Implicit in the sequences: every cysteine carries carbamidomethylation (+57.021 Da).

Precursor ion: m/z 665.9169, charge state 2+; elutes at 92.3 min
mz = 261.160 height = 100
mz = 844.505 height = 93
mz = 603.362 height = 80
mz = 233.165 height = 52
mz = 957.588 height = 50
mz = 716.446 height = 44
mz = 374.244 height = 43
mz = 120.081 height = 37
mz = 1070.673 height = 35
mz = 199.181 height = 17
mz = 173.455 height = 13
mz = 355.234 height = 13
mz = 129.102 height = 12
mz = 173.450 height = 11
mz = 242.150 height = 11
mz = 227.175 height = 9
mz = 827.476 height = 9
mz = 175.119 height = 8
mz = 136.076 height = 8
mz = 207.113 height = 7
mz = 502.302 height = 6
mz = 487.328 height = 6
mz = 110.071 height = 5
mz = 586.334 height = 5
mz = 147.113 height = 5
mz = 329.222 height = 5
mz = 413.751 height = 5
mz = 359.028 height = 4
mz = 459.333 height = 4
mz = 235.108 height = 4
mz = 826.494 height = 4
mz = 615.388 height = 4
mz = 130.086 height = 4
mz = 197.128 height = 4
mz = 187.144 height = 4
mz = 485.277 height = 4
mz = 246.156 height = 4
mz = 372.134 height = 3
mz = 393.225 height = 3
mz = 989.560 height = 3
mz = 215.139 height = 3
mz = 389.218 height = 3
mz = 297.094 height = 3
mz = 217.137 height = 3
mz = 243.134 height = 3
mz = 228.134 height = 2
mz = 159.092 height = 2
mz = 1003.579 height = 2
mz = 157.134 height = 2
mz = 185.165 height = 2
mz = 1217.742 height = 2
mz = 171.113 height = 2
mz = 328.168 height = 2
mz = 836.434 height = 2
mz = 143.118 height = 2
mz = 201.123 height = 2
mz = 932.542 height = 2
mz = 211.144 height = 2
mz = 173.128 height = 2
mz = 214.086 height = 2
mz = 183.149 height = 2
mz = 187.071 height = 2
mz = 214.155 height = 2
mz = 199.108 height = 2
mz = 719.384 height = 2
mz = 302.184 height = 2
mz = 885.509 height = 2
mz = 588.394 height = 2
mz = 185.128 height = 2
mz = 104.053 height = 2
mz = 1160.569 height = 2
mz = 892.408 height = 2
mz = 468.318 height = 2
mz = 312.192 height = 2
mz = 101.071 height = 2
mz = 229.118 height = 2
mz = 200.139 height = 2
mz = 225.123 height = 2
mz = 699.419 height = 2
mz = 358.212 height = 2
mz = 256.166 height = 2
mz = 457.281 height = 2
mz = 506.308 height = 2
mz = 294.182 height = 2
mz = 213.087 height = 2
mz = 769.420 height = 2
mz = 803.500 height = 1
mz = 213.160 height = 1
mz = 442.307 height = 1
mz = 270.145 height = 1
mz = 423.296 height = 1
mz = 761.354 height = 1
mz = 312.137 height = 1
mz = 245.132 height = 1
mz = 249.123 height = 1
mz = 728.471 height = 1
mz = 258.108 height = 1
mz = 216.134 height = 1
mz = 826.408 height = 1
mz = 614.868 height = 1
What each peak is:
  101.07 immonium Q
  120.08 immonium F
  175.12 y1
  183.15 int(LP-CO)
  199.18 int(LI-CO)
  211.14 int(LP)
  214.16 int(IQ-CO)
  227.18 int(LI)
  233.17 a2
  242.15 int(IQ)
  246.16 y2
  261.16 b2
  302.18 y5++
  355.23 int(LIQ)
  358.21 int(PLF)
  374.24 b3
  393.23 y3
  459.33 a4
  468.32 int(LIQL)
  487.33 b4
  502.30 int(FLIQ)
  506.31 y4
  586.33 y5-NH3
  603.36 y5
  615.39 b5
  699.42 y6-NH3
  716.45 y6
  728.47 b6
  827.48 y7-NH3
  844.51 y7
  957.59 y8
  1070.67 y9
  1217.74 y10
Assignment: LFLIQLPLFAR (confidence 99%)
Modified residues: none
Error: +1.5 ppm
Explained intensity: 77%
Bonds covered: 10 of 10
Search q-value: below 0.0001
Protein: UDP-glucose 4-epimerase (SMUL_2467, A0AA86APW7)
Location: 226-236
Protein's organism: Sulfurospirillum multivorans
Measured neutral mass: 1329.819 Da

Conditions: Organisms in this study: Sulfurospirillum multivorans and Sulfurospirillum cavolei NBRC 109482. Proteomics of Sulfurospirillum multivorans and Sulfurospirillum cavolei to study fermentative hydrogen production. Cells were grown on pyruvate alone (fermentation) or pyruvate with fumarate as electron acceptor (respiration), and their proteomes were compared to identify the hydrogenase and enzymes involved in fermentation. Peptides were generated by digestion with trypsin. These are HCD spectra acquired on Orbitrap Fusion.